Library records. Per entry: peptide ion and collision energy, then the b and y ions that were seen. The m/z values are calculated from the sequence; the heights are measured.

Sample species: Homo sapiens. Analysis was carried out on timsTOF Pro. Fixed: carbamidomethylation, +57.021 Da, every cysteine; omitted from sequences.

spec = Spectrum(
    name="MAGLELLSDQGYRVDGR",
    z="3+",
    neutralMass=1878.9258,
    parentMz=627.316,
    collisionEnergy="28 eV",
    mass=[502.233,576.773,615.317,633.315,689.857,822.422,839.431,874.950],
    intensity=[58,78,12,100,33,72,56,59],
    label=["b5+","y10++","b6+","y11++","y12++","y7+","y15++","y16++"]
)

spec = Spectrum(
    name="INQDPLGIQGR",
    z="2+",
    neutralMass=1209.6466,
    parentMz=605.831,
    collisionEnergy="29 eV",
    mass=[471.220,473.283,530.305,740.441,855.468,983.527,1097.570],
    intensity=[71,62,100,66,34,40,40],
    label=["b4+","y4+","y5+","y7+","y8+","y9+","y10+"]
)

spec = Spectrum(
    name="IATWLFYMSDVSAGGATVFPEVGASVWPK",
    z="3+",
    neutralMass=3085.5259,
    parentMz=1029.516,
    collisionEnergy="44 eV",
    mass=[286.176,430.245,472.255,535.287,585.340,608.822,687.382,732.408,744.398,744.404,801.420,843.472,895.471,1069.568,1113.544,1216.636,1228.571,1315.704,1327.639,1416.752,1487.789,1601.832],
    intensity=[10,46,100,74,9,56,50,60,55,75,41,36,52,66,52,35,24,26,22,19,43,21],
    label=["b3+","y3+","b4+","y10++","b5+","y11++","y6+","b6+","y14++","y7+","y16++","y8+","b7+","y10+","b9+","y11+","b10+","y12+","b11+","y13+","y14+","y16+"]
)

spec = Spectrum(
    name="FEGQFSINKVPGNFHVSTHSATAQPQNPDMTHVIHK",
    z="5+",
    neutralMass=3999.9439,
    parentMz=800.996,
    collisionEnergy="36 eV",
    mass=[277.118,284.172,367.719,397.256,433.239,462.198,496.324,539.279,596.301,609.267,633.383,708.856,709.857,734.431,772.886,851.920,865.471,894.447,923.426,980.498,995.495,1051.521,1077.551,1150.589,1191.594,1193.582,1293.130,1304.663,1416.705,1418.706,1615.801],
    intensity=[97,54,26,20,100,26,56,54,87,44,50,41,78,10,74,40,22,9,36,28,41,23,10,20,23,48,18,20,43,40,19],
    label=["b2+","y2+","y6++","y3+","y7++","b4+","y4+","y9++","y10++","b5+","y5+","y12++","b13++","y6+","y13++","b15++","y7+","y16++","b8+","y8+","b18++","b9+","y9+","b10+","y10+","b22++","b24++","b12+","y12+","b13+","y14+"]
)

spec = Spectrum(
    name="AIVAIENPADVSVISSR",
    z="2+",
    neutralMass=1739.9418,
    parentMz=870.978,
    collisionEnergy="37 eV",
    mass=[262.151,284.197,349.183,355.234,462.267,468.318,561.336,597.361,648.367,711.404,747.436,862.463,879.493,933.500,994.520,1030.553,1093.589,1144.596,1180.621,1273.638,1386.722,1392.773,1457.759,1556.828],
    intensity=[19,34,30,91,28,47,12,91,33,55,17,22,18,11,31,100,22,44,9,55,15,9,20,9],
    label=["y2+","b3+","y3+","b4+","y4+","b5+","y5+","b6+","y6+","b7+","y7+","y8+","b9+","y9+","b10+","y10+","b11+","y11+","b12+","y12+","y13+","b14+","y14+","y15+"]
)

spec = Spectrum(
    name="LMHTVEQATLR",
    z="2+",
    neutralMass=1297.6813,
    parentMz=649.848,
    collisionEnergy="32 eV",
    mass=[245.132,288.203,382.191,389.251,460.288,483.238,582.307,588.346,711.349,717.389,816.457,917.505,1054.564],
    intensity=[74,62,23,27,78,53,62,99,49,100,65,45,65],
    label=["b2+","y2+","b3+","y3+","y4+","b4+","b5+","y5+","b6+","y6+","y7+","y8+","y9+"]
)

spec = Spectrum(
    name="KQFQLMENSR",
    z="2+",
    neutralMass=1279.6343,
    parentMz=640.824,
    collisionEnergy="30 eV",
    mass=[376.194,404.229,505.237,636.277,645.372,749.361,877.420,1024.488,1106.530,1152.547],
    intensity=[27,34,31,75,38,37,14,100,41,42],
    label=["y3+","b3+","y4+","y5+","b5+","y6+","y7+","y8+","b9+","y9+"]
)

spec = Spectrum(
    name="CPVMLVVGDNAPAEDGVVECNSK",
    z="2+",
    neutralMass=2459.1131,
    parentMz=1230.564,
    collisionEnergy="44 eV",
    mass=[508.218,601.284,637.261,700.352,736.329,799.420,856.442,971.469,1156.549,1304.579,1324.639,1489.659,1625.730,1661.707],
    intensity=[51,80,66,57,22,100,13,22,55,61,10,47,27,43],
    label=["y4+","b5+","y5+","b6+","y6+","b7+","b8+","b9+","b11+","y12+","b13+","y14+","b16+","y16+"]
)

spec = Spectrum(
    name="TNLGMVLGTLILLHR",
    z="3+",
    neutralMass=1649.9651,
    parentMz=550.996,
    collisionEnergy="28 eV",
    mass=[216.098,312.178,382.761,386.203,425.262,461.795,518.337,538.346,651.430,661.902,764.514,865.562,922.583,1035.667],
    intensity=[100,25,54,58,57,61,57,61,24,44,46,25,12,42],
    label=["b2+","y2+","y6++","b4+","y3+","y8++","y9++","y4+","y5+","y12++","y6+","y7+","y8+","y9+"]
)

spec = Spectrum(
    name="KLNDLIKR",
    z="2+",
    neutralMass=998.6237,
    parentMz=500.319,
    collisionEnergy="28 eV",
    mass=[303.214,416.298,529.382,644.409,697.424,758.452,871.536],
    intensity=[56,75,47,45,20,92,100],
    label=["y2+","y3+","y4+","y5+","b6+","y6+","y7+"]
)